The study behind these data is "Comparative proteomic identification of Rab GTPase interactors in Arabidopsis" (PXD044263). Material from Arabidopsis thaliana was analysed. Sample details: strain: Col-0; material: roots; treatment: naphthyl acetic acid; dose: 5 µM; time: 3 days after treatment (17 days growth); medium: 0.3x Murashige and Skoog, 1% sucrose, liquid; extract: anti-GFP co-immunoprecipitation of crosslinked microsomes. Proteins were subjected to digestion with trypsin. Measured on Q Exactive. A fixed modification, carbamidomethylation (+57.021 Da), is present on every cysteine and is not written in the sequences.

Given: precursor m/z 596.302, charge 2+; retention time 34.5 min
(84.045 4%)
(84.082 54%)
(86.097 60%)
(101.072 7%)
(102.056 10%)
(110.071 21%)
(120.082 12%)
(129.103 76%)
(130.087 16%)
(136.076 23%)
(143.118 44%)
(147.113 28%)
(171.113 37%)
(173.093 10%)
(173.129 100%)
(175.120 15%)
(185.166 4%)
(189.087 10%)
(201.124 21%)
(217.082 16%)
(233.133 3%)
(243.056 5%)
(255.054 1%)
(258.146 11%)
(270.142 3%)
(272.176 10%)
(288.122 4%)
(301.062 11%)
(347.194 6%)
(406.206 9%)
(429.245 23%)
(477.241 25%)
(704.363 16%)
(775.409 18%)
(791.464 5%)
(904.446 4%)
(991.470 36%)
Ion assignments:
  175.120 y1
  406.206 y4
  477.241 y5
  704.363 y7
  775.409 y8
  904.446 y9
  991.470 y10
  201.124 b2
  270.142 b3-H2O
  173.129 a2
  189.087 internal SE-CO
  217.082 internal SE
  84.045 imm(E-H2O)
  86.097 imm(L/I)
  102.056 imm(E)
Potential peptides:
#1 SISEANIAGSSR | confident
Modified residues: none
Chemical formula: C47H82N16O20
Share of listed intensity explained: 46%
Cleavages seen: 7 of 11